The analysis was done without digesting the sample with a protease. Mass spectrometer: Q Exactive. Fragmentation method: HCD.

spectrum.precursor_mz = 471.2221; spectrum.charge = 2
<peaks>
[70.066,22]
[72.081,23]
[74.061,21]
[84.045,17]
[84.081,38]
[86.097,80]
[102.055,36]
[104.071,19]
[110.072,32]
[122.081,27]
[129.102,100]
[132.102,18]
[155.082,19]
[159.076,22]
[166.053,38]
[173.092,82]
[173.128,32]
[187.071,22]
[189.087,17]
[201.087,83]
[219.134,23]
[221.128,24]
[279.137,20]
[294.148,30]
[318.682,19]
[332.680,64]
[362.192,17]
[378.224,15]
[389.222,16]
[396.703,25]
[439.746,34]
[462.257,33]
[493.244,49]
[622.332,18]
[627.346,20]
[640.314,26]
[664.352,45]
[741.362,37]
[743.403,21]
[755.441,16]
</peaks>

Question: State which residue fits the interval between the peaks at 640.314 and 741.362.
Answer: The peaks are 101.048 apart, matching threonine (T) with residue mass 101.048.

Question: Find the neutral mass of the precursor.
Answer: By the relation M = (m/z − 1.00728) × 2, M is 940.430 Da.

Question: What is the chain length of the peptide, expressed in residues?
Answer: 8 residues in total.

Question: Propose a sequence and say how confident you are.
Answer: AETFAQKM[Oxidation]
Probability: 0.99

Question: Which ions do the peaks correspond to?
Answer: {"74.061": "immonium T", "84.045": "immonium E-H2O", "84.081": "immonium K-NH3", "102.055": "immonium E", "166.053": "y1", "173.092": "a2", "201.087": "b2", "294.148": "y2", "493.244": "y4", "640.314": "y5", "741.362": "y6"}

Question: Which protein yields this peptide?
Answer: Deoxyhypusine synthase (DHPS, P49366), residues 352 to 359.

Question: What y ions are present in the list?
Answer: y1, y2, y4, y5 and y6.

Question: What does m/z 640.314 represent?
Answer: The peak at m/z 640.314 is the ion y5, which here means the last 5 residues (FAQKM), charge 1+.